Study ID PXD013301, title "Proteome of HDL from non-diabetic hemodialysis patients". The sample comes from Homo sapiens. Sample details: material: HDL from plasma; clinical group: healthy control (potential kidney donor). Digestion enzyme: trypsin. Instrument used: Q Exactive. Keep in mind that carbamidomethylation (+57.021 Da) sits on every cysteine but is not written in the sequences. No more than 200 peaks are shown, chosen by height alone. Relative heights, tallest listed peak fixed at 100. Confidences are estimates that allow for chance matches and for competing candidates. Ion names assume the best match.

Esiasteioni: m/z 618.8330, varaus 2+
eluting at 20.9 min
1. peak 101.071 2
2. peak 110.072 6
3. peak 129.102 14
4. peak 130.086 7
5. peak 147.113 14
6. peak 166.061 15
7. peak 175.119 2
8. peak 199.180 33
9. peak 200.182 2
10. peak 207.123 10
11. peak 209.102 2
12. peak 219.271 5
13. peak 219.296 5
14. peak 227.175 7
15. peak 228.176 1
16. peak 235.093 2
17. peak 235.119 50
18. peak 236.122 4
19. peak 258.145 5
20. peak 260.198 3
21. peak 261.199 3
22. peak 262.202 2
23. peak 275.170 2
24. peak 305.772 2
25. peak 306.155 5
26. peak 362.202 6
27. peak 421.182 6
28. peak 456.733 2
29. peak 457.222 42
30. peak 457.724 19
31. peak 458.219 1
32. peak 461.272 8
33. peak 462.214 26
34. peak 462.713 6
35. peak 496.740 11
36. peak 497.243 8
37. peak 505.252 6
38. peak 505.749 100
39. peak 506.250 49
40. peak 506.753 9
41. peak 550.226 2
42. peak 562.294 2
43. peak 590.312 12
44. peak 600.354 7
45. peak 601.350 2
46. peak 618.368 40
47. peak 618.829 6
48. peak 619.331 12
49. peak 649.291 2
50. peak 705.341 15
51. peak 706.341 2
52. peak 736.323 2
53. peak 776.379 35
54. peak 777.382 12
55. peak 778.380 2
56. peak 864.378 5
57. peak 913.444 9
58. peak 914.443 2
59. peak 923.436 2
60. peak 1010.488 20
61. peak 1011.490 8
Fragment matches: 147.11 y1 +K, 275.17 y2 +Q, 362.20 y3 +S, 461.27 y4 +V, 590.31 y5 +E, 705.34 y6 +N[+0.9840], 913.44 y8 +HA, 457.22 y8^2, 1010.49 y9 +P, 505.75 y9^2, 562.29 y10^2 +L, 227.18 b2 +LL, 129.10 y1-18, 130.09 y1-17, 258.15 y2-17, 496.74 y9-18^2, 199.18 a2, 618.83 precursor^2, 207.12 PH-28 internal, 209.10 HA internal, 235.12 PH internal, 306.16 PHA internal, 421.18 PHAN[+0.9840] internal, 550.23 PHAN[+0.9840]E internal, 649.29 PHAN[+0.9840]EV internal, 101.07 imm Q, 110.07 imm H, 200.18 a2 13C, 228.18 b2 13C, 236.12 PH internal 13C, 457.72 y8^2 13C, 497.24 y9-18^2 13C, 506.25 y9^2 13C, 506.75 y9^2 13C2, 706.34 y6 13C, 914.44 y8 13C, 1011.49 y9 13C
Interpretation: LLPHAN[+0.9840]EVSQK
Match confidence: confident
Calculated mass: 1235.6510 Da
Share of listed intensity explained: 72%
Cleavages seen: 9 of 10
From protein: Apolipoprotein A-IV (APOA4, P06727)
Species: Homo sapiens
Observed mass: 1235.651 Da
Order not shown by the fragments: H4-A5